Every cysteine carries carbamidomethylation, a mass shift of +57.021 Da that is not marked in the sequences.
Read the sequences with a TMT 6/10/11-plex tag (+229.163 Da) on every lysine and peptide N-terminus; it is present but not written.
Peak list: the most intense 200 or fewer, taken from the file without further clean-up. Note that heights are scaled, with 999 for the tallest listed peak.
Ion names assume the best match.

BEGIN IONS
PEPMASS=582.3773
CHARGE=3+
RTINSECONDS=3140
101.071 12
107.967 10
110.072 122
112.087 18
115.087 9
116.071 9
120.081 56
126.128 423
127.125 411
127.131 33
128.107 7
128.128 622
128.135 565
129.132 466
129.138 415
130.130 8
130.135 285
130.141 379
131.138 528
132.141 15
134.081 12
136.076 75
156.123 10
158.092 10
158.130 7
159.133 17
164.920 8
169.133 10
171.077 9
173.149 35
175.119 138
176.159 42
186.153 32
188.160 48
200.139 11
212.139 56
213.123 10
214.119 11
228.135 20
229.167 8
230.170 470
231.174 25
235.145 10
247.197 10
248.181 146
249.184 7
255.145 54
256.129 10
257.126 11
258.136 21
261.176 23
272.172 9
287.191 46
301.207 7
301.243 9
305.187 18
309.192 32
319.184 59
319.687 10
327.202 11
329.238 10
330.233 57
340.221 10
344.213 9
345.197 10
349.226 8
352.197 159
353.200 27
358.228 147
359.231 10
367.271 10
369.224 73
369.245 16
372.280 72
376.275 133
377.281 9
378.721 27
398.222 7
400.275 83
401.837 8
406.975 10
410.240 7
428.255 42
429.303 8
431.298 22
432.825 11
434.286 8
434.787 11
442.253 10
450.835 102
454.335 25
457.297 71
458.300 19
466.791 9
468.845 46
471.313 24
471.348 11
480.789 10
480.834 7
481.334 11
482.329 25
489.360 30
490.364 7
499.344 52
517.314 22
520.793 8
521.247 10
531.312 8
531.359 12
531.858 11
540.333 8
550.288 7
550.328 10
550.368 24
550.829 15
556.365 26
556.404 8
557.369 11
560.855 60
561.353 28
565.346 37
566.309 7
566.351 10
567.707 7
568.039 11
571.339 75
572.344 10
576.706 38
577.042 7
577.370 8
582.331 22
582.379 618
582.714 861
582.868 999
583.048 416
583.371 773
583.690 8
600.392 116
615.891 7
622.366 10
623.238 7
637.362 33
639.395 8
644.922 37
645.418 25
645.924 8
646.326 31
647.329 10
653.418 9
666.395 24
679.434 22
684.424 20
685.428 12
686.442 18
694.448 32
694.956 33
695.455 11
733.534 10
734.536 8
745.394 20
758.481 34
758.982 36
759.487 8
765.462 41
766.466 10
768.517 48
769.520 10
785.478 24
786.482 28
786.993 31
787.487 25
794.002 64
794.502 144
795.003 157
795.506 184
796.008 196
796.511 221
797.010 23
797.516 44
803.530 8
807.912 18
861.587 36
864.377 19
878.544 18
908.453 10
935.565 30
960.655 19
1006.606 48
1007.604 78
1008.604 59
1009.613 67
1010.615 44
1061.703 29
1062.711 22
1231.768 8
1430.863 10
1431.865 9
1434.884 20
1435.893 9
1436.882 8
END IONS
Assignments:
101.071 → imm Q
126.128 → tag reporter
127.125 → tag reporter
127.131 → tag reporter
128.128 → tag reporter
128.135 → tag reporter
129.132 → tag reporter
129.138 → tag reporter
130.130 → tag reporter
130.135 → tag reporter
130.141 → tag reporter
131.138 → tag reporter
132.141 → tag reporter iso1
230.170 → tag ion
231.174 → tag ion iso1
330.233 → a1
358.228 → b1
359.231 → b1 iso1
367.271 → y2 2+
376.275 → y1
377.281 → y1 iso1
429.303 → a2
431.298 → y3 2+
457.297 → b2
458.300 → b2 iso1
480.834 → y4 2+
531.359 → y5 2+
531.858 → y5 2+ iso1
571.339 → b3
572.344 → b3 iso1
576.706 → parent-NH3 3+
577.042 → parent-NH3 3+ iso1
582.379 → parent 3+
582.714 → parent 3+ iso1
583.048 → parent 3+ iso2
644.922 → y7 2+
645.418 → y7 2+ iso1
645.924 → y7 2+ iso2
684.424 → b4
685.428 → b4 iso1
694.448 → y8 2+
694.956 → y8 2+ iso1
695.455 → y8 2+ iso2
733.534 → y2
734.536 → y2 iso1
785.478 → b5
861.587 → y3
960.655 → y4
1061.703 → y5
1062.711 → y5 iso1
Possible sequences:
  QVNITVQKK	0.90
Precursor error: -4.5 ppm
Explained intensity: 54%
Cleavages seen: 8 of 8
Protein match: Very-long-chain (3R)-3-hydroxyacyl-CoA dehydratase 3 (Hacd3, Q8K2C9)
Residues: 77-85
Species: Mus musculus
Observed mass: 1744.110 Da
Order not shown by the fragments: none

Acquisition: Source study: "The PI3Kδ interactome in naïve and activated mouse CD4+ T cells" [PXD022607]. Sample species: Mus musculus. Cleavage enzyme: trypsin. Precursors were fragmented using HCD; instrument: Q Exactive Plus.